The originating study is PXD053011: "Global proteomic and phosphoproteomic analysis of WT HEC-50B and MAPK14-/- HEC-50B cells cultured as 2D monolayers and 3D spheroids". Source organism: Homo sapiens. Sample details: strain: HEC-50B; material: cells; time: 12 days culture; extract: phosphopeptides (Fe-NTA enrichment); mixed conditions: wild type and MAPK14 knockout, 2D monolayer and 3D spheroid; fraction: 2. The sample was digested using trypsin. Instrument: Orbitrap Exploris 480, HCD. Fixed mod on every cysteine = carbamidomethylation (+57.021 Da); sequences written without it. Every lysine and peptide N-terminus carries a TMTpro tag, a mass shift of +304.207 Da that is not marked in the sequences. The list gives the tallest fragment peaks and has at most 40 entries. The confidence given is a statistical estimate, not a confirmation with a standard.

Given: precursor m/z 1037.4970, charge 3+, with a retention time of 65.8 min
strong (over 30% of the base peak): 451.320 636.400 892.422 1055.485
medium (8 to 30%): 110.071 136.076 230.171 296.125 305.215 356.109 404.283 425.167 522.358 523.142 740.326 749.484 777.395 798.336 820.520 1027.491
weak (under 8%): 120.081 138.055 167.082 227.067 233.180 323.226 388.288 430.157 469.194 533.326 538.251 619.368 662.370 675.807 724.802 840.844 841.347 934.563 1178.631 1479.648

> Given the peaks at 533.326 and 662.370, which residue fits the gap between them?
They sit 129.044 apart, and that matches glutamate (E) (residue mass 129.043).

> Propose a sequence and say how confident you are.
VEEDDYPS[+79.9663]EELLEDENAINAK (0.90)

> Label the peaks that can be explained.
451.320: y1 +K, 522.358: y2 +A, 636.400: y3 +N, 749.484: y4 +I, 820.520: y5 +A, 934.563: y6 +N, 1178.631: y8 +DE, 404.283: b1 +V, 533.326: b2 +E, 662.370: b3 +E, 777.395: b4 +D, 892.422: b5 +D, 1055.485: b6 +Y, 619.368: y3-NH3, 1479.648: b10-H3PO4, 1027.491: a6, 430.157: internal-DENA, 523.142: internal-PS[+79.9663]EE, 136.076: immonium Y, 305.215: tag ion